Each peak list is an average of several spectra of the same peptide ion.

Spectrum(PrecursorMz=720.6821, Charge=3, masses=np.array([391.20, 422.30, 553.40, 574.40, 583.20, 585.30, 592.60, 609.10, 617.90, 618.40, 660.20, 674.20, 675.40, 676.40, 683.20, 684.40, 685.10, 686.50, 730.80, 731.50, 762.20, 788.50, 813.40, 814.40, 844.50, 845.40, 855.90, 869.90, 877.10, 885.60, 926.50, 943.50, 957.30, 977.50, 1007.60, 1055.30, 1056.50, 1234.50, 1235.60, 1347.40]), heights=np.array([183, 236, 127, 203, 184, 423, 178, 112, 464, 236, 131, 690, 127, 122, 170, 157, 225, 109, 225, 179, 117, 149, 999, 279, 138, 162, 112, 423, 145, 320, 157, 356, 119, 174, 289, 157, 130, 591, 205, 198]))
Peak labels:
ion	m/z
b3+	391.20
y3+	422.30
b9++	553.40
y4+	585.30
y9++	592.60
b10++	617.90
b11++	674.20
b12++	730.80
b13++	788.50
y6+	813.40
y6+ isotope	814.40
b14++	869.90
y14++	885.60
y7+	926.50
b15++	943.50
b8+	977.50
b16++	1007.60
b10+	1234.50
b10+ isotope	1235.60
Possible identities:
- YNLPDC[Carbamidomethyl]TLQELIDYFQK, probability 0.90
Modified residues: carbamidomethylation on C6
Monoisotopic mass: 2159.0245 Da
Backbone bonds with an ion: 10 of 16
Protein: Ubiquitin-activating enzyme E1 1 (ptr3, O94609)
Taxon: Schizosaccharomyces pombe
Order taken from the database: Y1-L3, P4-L8

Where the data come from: The sample under study is from Schizosaccharomyces pombe. Fragmentation by CID. Fragment tolerance: 0.5 m/z.